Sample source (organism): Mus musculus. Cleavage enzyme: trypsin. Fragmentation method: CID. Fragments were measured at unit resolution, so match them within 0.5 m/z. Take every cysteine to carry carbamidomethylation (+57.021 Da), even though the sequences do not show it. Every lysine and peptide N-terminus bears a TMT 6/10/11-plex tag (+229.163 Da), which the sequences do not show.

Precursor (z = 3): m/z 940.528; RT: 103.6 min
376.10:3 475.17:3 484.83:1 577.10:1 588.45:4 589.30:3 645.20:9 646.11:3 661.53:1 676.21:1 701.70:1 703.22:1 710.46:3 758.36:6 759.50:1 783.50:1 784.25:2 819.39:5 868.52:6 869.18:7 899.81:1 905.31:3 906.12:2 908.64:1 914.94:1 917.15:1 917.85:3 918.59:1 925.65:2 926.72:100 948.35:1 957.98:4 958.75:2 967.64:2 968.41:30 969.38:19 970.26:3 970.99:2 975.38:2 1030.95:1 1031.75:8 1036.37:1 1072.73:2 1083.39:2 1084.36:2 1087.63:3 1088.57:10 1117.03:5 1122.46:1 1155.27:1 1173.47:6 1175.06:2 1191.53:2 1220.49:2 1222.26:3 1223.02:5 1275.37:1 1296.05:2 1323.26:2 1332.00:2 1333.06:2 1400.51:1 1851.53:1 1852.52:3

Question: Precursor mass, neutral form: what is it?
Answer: The neutral mass is 2818.562 Da, from (m/z − 1.00728) × 3.

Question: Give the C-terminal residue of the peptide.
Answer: The residue is lysine (K).

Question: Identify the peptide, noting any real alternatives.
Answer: FSIVGGDRDNEFAVDPILGLVK
Confidence in the match: 99%
Competing matches: nothing close

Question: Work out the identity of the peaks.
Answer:
376.10,y1 +K
475.17,y2 +V
645.20,y4 +GL
758.36,y5 +L
968.41,y7 +PI
957.98,y15^2
1072.73,y18^2 +GGD
1222.26,y21^2 +SIV
905.31,b7
710.46,b11^2
819.39,b13^2 +FA
926.72,b15^2 +VD
1173.47,b20^2
1223.02,b21^2 +V
646.11,y4 iso1
759.50,y5 iso1
906.12,b7 iso1
969.38,y7 iso1

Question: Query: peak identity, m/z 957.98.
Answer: What appears at m/z 957.98 is y15^2, namely the last 15 residues (RDNEFAVDPILGLVK), charge 2+.

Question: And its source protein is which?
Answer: Protocadherin Fat 3 (Fat3, Q8BNA6), residues 3377 to 3398.